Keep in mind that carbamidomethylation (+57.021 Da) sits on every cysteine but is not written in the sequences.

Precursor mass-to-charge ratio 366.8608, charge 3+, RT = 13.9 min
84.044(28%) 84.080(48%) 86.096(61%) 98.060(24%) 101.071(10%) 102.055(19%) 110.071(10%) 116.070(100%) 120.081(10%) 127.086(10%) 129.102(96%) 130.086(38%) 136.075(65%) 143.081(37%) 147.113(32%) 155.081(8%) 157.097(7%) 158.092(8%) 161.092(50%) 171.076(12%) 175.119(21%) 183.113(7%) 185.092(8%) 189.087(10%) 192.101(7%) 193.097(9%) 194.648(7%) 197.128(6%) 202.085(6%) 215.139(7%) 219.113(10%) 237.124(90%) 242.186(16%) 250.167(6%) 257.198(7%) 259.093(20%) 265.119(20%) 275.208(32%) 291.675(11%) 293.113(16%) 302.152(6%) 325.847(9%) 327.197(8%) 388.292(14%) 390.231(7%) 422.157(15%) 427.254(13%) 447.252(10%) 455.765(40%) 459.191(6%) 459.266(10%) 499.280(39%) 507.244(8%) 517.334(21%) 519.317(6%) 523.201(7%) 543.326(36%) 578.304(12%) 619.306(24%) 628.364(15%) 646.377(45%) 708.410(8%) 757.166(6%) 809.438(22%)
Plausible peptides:
- STTYEEIKK	0.99
Modifications: none; Monoisotopic mass: 1097.5605 Da; Matched intensity: 47%; Cleavages seen: 7 of 8; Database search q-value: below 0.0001; Source protein: Glyceraldehyde-3-phosphate dehydrogenase GAPDH2 (GAPDH2, A0A125YM60); Protein's organism: Toxoplasma gondii; Precursor neutral mass: 1097.561 Da; Order taken from the database: S1-T2
Annotation: [(129.102, "y1-H2O"), (136.075, "imm Y"), (86.096, "imm L/I"), (161.092, "a2"), (84.080, "imm K-NH3"), (646.377, "y5"), (130.086, "y1-NH3"), (147.113, "y1"), (275.208, "y2"), (84.044, "imm E-H2O"), (809.438, "y6"), (517.334, "y4"), (102.055, "imm E"), (422.157, "int(YEE)"), (628.364, "y5-H2O"), (388.292, "y3"), (171.076, "b2-H2O"), (189.087, "b2"), (257.198, "y2-H2O"), (523.201, "int(TYEE)"), (194.648, "y3²⁺"), (250.167, "y4-H2O²⁺")]

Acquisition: Sample from Toxoplasma gondii ME49. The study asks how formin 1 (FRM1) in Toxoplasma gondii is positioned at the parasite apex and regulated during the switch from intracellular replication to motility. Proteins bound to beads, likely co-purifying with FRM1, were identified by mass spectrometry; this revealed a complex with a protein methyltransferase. Protease: trypsin. MS/MS acquired on Orbitrap Eclipse.